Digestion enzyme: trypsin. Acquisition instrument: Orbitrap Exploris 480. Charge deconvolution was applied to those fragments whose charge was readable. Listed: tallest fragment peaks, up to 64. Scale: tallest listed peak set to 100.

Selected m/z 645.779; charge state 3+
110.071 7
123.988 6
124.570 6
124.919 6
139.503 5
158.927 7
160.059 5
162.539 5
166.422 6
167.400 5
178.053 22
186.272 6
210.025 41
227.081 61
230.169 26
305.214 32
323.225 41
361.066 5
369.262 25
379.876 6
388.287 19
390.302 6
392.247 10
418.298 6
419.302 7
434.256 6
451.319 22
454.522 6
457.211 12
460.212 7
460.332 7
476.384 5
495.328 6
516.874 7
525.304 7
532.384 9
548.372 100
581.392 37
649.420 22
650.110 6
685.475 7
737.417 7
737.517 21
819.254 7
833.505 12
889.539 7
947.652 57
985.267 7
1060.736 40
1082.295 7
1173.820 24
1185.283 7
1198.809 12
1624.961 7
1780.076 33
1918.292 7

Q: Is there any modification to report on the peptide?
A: Yes. Present: a TMTpro tag on the N-terminus, a TMTpro tag on K1 and a TMTpro tag on K9.

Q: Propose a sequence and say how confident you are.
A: (+304.21)-K(+304.21)PLIILTPK(+304.21) (0.99)

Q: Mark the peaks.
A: {"548.372": "y2", "947.652": "b3", "1060.736": "b4", "305.214": "tag ion", "369.262": "b1++", "1173.820": "b5", "451.319": "y1", "649.420": "y3", "737.517": "b1", "1198.809": "y8", "685.475": "b7-H2O++"}

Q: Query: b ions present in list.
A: b1, b3, b4 and b5.

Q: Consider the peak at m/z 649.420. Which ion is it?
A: The signal at m/z 649.420 is annotated y3: the last 3 residues (TPK), charge 1+.